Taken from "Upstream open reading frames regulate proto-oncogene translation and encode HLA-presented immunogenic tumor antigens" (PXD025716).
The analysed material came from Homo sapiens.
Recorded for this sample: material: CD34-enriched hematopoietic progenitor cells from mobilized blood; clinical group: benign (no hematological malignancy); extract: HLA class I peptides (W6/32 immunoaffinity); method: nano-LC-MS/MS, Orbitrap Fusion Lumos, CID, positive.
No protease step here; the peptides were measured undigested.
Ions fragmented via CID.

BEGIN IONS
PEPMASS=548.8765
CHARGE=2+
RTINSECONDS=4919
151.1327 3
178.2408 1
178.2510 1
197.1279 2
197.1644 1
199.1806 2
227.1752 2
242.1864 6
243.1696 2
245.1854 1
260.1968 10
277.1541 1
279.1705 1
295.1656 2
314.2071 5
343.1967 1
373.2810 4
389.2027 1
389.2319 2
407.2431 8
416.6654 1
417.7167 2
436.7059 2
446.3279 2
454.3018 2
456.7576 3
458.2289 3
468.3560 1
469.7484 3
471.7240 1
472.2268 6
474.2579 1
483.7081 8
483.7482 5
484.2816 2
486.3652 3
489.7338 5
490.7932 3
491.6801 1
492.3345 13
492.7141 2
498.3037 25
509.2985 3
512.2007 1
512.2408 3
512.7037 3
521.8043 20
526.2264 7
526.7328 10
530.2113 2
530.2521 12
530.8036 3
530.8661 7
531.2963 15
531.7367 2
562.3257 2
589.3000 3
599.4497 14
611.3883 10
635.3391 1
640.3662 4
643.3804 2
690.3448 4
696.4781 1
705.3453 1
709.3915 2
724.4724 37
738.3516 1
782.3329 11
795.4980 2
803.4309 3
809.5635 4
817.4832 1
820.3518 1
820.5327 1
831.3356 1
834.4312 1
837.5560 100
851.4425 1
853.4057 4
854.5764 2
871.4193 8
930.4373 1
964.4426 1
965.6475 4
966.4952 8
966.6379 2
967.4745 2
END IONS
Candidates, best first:
- RLLDILLKL (98%)
Modifications: none; Elemental formula: C52H97N13O12; Error: +0.4 ppm; Share of listed intensity explained: 47%; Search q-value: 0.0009; Protein: WD repeat and FYVE domain-containing protein 3 (WDFY3, Q8IZQ1); Position in protein: 1636-1644; Observed mass: 1095.738 Da
Matched peaks: 199.1806 [int. LL-CO], 227.1752 [int. LL], 242.1864 [y2-H2O], 243.1696 [y2-NH3], 260.1968 [y2], 373.2810 [y3], 468.3560 [y4-H2O], 486.3652 [y4], 498.3037 [b4], 599.4497 [y5], 611.3883 [b5], 696.4781 [a6], 724.4724 [b6], 809.5635 [a7], 820.5327 [b7-NH3], 837.5560 [b7], 965.6475 [b8]
Probably co-isolated: FLQEATLYL [z=2] - 295.1656 [y2], 509.2985 [y4], 589.3000 [b5], 690.3448 [b6], 803.4309 [b7], 966.4952 [b8]